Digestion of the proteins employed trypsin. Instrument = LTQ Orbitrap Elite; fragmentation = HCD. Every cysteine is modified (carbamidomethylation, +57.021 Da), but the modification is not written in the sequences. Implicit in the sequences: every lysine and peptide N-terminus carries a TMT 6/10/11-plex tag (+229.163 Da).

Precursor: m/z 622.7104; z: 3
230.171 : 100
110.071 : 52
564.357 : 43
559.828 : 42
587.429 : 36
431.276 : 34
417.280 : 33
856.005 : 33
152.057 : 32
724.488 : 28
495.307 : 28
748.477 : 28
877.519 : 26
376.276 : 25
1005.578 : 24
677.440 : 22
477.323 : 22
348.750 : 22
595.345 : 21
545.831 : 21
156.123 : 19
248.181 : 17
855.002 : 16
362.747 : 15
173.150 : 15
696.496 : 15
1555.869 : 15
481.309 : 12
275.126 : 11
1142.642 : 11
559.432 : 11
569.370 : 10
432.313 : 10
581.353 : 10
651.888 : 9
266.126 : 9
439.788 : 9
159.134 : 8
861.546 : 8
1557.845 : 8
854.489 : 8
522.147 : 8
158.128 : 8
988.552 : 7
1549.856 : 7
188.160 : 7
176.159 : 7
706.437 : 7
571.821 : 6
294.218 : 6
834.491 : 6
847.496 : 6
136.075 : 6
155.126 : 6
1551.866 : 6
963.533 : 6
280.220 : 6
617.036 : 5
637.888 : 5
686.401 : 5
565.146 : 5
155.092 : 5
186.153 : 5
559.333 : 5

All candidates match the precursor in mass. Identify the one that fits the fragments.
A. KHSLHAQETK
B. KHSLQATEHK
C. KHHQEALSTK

Best fit: C

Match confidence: 99%
Peak annotations: {"230.171": "cleaved tag", "110.071": "immonium H", "564.357": "y3", "559.828": "b5++", "587.429": "b1", "431.276": "b3++", "724.488": "b2", "495.307": "b4++", "748.477": "y5", "877.519": "y6", "376.276": "y1", "1005.578": "y7", "677.440": "y4", "477.323": "y2", "595.345": "b6++", "362.747": "b2++", "696.496": "a2", "275.126": "HH internal", "1142.642": "y8", "559.432": "a1", "651.888": "b7++", "266.126": "HQ internal", "861.546": "b3", "988.552": "y7-NH3", "571.821": "y8++", "294.218": "b1++", "617.036": "precursor-NH3+++", "686.401": "b8-H2O++"}